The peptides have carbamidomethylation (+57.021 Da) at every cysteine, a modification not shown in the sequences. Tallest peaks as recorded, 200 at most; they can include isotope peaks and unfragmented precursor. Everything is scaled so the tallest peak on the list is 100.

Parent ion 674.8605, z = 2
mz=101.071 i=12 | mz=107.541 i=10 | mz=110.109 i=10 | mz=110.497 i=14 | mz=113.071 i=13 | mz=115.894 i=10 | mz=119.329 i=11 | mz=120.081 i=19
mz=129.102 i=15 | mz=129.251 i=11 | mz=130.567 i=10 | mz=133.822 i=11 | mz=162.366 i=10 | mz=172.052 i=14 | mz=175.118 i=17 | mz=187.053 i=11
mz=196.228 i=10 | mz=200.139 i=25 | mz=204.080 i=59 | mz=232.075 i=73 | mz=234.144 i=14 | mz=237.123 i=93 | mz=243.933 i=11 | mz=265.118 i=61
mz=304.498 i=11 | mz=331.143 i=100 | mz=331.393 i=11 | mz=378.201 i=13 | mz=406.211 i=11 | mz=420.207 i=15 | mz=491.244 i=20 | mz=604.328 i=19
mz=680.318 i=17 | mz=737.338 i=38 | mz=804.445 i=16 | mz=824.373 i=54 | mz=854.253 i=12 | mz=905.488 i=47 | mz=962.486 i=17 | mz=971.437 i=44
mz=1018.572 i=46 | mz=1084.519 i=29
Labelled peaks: 331.143 -> b(3) | 232.075 -> b(2) | 204.080 -> a(2) | 905.488 -> y(9) | 1018.572 -> y(10) | 491.244 -> y(5) | 604.328 -> y(6) | 804.445 -> y(8) | 129.102 -> y(1)-H2O | 420.207 -> y(4) | 234.144 -> y(2)
Assignment: CAVITSILAGESK - 99%
PTMs: only the fixed ones; Molecular formula: C57H101N15O20S; Theoretical neutral mass: 1347.7068 Da; Explained intensity: 40%; Stretches of unproven order: C1-A2, S6-I7, G10-E11, S12-K13
Likely co-fragmented peptide: TYLFSGPNYMR/2 at m/z 674.82, with 175.118 -> y(1) | 265.118 -> b(2) | 378.201 -> b(3) | 680.318 -> y(5) | 737.338 -> y(6) | 824.373 -> y(7) | 971.437 -> y(8) | 1084.519 -> y(9)

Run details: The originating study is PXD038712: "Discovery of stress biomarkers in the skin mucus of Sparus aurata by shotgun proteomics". Taxon: Sparus aurata. The sample: material: skin mucus; treatment: hypoxia. Cleaved with trypsin. The instrument was Q Exactive.